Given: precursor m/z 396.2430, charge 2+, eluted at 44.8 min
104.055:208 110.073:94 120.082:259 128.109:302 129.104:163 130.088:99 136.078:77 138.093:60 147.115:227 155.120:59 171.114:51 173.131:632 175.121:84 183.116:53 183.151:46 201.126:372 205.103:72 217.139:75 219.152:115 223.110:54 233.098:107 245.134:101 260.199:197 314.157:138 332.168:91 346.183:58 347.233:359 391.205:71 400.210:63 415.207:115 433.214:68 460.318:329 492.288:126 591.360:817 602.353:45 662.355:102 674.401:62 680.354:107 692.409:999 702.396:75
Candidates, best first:
  VTMLSLK, 99%
Modifications: none | Error: +11.6 ppm | Backbone bonds with an ion: 6 of 6 | Measured neutral mass: 790.471 Da | Stretches of unproven order: none
Fragment ions: 692.409: y6, 591.360: y5, 173.131: a2, 201.126: b2, 347.233: y3, 460.318: y4, 147.115: y1, 104.055: immonium M, 260.199: y2, 129.104: y1-H2O, 314.157: b3-H2O, 233.098: TM internal, 245.134: ML internal, 130.088: y1-NH3, 332.168: b3, 217.139: ML-CO internal, 205.103: TM-CO internal, 433.214: TMLS internal, 674.401: y6-H2O, 346.183: TML internal, 183.116: b2-H2O

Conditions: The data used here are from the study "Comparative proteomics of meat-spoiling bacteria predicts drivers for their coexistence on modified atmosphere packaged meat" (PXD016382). The sample: material: bacterial cells; medium: meat simulation medium; time: exponential growth phase. Cleavage enzyme: trypsin. Acquisition details: instrument Q Exactive HF-X, fragmentation HCD.